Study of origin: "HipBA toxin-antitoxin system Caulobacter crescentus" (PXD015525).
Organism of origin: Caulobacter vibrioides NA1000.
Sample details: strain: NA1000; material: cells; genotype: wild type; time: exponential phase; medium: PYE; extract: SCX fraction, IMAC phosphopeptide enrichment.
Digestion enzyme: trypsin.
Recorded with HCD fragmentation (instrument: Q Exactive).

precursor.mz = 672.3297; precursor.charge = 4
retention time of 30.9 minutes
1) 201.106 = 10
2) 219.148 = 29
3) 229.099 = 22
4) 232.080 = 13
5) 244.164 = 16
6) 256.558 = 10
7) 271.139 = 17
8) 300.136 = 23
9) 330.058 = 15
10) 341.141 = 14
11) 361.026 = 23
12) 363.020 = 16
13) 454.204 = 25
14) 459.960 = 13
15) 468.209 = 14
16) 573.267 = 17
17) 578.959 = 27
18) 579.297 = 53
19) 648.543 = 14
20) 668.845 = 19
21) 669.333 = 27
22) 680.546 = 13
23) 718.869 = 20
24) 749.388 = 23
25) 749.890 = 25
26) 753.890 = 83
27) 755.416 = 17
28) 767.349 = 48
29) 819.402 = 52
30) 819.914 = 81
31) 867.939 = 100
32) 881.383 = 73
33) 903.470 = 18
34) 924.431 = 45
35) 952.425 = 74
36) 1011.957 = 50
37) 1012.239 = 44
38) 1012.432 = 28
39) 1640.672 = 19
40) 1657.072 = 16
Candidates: {"AGFRYGDNAPMAVIEFVDRDVSEK": "90%"}
Molecular formula: C118H180N32O38S | Calculated mass: 2685.2857 Da | Precursor mass error: +1.5 ppm | Backbone bonds with an ion: 6 of 23 | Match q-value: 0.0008 | Protein: Large ribosomal subunit protein bL17 (rplQ, B8H4G0) | Position in protein: 100-123 | Precursor neutral mass: 2685.290 Da | Residues the ladder does not order: A1-D7, A12-V13, I14-K24
Peak identities:
mz,ion
201.106,PM-CO internal
229.099,PM internal
300.136,APM internal
468.209,b9-NH3++
578.959,y15+++
579.297,y15+++ 13C
668.845,y11++
753.890,y13++
767.349,b7
819.402,y14++
867.939,y15++
881.383,b8
903.470,y16++
924.431,a9
952.425,b9